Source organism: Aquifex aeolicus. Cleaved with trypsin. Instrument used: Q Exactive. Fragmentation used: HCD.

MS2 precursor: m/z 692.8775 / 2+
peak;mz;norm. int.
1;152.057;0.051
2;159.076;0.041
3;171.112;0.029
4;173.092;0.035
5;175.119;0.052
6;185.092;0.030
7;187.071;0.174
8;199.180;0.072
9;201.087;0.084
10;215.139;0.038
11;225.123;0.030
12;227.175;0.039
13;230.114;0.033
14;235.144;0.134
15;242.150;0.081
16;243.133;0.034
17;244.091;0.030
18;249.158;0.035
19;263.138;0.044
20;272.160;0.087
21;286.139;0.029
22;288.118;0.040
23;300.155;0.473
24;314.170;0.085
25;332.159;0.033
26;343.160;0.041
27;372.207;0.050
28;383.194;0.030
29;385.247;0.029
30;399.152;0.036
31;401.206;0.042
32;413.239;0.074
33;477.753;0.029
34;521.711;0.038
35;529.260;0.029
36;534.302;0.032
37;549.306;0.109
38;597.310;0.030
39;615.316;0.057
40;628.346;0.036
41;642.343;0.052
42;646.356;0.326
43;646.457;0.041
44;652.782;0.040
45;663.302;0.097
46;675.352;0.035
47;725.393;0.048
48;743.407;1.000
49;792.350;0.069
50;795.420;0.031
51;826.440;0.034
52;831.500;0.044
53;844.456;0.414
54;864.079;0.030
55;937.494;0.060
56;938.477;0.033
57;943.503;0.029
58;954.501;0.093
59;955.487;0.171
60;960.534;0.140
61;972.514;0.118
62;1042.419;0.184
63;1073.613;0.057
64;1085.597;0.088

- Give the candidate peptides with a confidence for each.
  GEILQTPPPFSAK (99%)

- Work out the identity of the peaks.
  159.08 (a2); 187.07 (b2); 199.18 (internal IL-CO); 215.14 (internal EI-CO); 225.12 (internal EI-H2O); 227.18 (internal IL); 230.11 (internal QT); 242.15 (internal LQ); 243.13 (internal EI); 272.16 (a3); 300.16 (b3); 332.16 (internal PFS); 372.21 (y7++); 385.25 (a4); 413.24 (b4); 477.75 (y9-H2O++); 534.30 (y10-H2O++); 549.31 (y5); 628.35 (y6-H2O); 642.34 (b6); 646.36 (y6); 725.39 (y7-H2O); 743.41 (y7); 826.44 (y8-H2O); 844.46 (y8); 954.50 (y9-H2O); 955.49 (y9-NH3); 972.51 (y9); 1085.60 (y10)

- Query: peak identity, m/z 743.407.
  You are looking at y7 at m/z 743.407, which corresponds to the last 7 residues (PPPFSAK), charge 1+.

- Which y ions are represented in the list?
  y5, y6, y7, y8, y9 and y10.

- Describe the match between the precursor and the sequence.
  The calculated m/z comes out at 692.8772, for an error of +0.5 ppm.